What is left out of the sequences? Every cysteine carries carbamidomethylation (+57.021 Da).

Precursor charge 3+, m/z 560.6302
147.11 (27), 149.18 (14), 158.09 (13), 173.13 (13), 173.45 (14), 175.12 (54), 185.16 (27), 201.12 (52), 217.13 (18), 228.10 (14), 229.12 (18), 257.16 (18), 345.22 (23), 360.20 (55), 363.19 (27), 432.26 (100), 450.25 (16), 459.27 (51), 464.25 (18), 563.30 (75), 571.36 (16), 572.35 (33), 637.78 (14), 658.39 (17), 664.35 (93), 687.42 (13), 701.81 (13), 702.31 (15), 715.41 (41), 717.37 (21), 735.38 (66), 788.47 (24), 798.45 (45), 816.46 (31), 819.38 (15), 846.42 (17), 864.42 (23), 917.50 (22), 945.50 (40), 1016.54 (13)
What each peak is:
175.12	y1
345.22	y3
432.26	y4
563.30	y5
664.35	y6
735.38	y7
864.42	y8
571.36	b5
658.39	b6
715.41	b7
816.46	b8
945.50	b9
1016.54	b10
158.09	y1-NH3
257.16	y2-NH3
717.37	y7-H2O
846.42	y8-H2O
798.45	b8-H2O
464.25	b9-H2O²⁺
687.42	a7
788.47	a8
917.50	a9
Sequences that fit: {"VRLTTSGTEATMSAVR": "99%"}
Modified residues: none
Calculated mass: 1678.8672 Da
Explained intensity: 64%
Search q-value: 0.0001
Taxon: Fusobacterium nucleatum

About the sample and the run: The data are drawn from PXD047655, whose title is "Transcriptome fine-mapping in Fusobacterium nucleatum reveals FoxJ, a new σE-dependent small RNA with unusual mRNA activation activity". Sample species: Fusobacterium nucleatum subsp. nucleatum ATCC 23726. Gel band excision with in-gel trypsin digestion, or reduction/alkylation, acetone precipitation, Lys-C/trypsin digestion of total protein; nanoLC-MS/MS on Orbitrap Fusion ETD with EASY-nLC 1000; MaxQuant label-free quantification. Sample details: strain: ATCC 23726; material: cells; genome: NZ_CP028109.1. Protease used: trypsin. Recorded with HCD fragmentation (instrument: Orbitrap Fusion).